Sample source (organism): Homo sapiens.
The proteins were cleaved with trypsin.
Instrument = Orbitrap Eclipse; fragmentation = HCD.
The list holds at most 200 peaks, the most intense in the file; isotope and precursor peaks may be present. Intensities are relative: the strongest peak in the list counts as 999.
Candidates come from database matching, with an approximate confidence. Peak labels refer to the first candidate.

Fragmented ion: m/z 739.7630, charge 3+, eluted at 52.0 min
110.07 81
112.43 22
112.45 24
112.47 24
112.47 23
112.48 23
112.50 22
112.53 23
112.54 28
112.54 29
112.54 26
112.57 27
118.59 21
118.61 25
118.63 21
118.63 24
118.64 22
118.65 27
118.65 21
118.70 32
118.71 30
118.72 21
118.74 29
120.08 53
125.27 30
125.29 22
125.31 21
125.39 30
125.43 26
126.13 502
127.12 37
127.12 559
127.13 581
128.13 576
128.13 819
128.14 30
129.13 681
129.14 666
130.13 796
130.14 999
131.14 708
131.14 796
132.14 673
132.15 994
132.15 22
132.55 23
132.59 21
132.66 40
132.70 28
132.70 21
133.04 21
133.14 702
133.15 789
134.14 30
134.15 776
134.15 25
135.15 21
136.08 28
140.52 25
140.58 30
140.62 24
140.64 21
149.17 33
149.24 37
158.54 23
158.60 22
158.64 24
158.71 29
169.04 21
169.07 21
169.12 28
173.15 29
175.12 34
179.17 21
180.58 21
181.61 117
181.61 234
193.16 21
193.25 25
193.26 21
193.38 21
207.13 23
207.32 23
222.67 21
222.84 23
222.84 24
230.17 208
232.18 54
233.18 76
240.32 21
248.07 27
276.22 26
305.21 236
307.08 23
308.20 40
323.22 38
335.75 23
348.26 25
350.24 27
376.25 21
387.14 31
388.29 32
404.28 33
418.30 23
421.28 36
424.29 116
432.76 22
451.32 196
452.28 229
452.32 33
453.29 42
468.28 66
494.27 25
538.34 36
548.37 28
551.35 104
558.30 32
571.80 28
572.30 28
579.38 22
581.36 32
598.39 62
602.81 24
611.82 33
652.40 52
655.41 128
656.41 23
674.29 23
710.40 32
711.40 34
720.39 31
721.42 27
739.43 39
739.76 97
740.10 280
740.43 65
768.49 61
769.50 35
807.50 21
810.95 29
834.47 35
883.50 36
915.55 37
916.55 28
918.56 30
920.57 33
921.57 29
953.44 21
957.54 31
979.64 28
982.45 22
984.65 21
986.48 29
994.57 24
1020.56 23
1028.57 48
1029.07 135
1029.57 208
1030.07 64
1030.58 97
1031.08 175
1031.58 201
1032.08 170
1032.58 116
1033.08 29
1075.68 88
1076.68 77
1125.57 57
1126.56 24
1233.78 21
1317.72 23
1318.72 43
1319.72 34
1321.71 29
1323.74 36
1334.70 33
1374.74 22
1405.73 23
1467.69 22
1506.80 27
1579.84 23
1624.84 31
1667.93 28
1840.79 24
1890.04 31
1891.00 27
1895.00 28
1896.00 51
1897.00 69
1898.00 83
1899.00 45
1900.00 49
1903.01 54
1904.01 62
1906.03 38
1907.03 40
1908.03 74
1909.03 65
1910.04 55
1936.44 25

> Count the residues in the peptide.
Residue count: 14.

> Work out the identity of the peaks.
y1 +K[TMTpro]	451.32
y2 +F	598.39
y3 +G	655.41
y4 +L	768.49
y7 +PPL	1075.68
y7^2	538.34
y13^2	883.50
b1 +[TMTpro]-F	452.28
b2 +V	551.35
b3 +T	652.40
b7^2	571.80
y2-NH3	581.36
b4-H2O	721.42
b7-NH3	1125.57
b8-NH3^2	611.82
a1	424.29
precursor^3	739.76
internal PPL	308.20
internal PPLL	421.28
imm(F)	120.08
imm(C(cam))	133.04
tag ion	305.21
tag reporter	126.13
tag reporter	127.12
tag reporter	127.12
tag reporter	127.13
tag reporter	128.13
tag reporter	128.13
tag reporter	128.14
tag reporter	129.13
tag reporter	129.14
tag reporter	130.13
tag reporter	130.14
tag reporter	131.14
tag reporter	131.14
tag reporter	132.14
tag reporter	132.15
tag reporter	132.15
tag reporter	133.14
tag reporter	133.15
tag reporter	134.14
tag reporter	134.15
tag reporter	134.15
tag reporter	135.15
y1+i	452.32
b1+i	453.29
b7^2+i	572.30
y3+i	656.41
y4+i	769.50
y7+i	1076.68
b7-NH3+i	1126.56

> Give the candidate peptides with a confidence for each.
[TMTpro]-FVTSC[Carbamidomethyl]SRPPLLGFK[TMTpro]
Certainty: secure
Close rivals: none found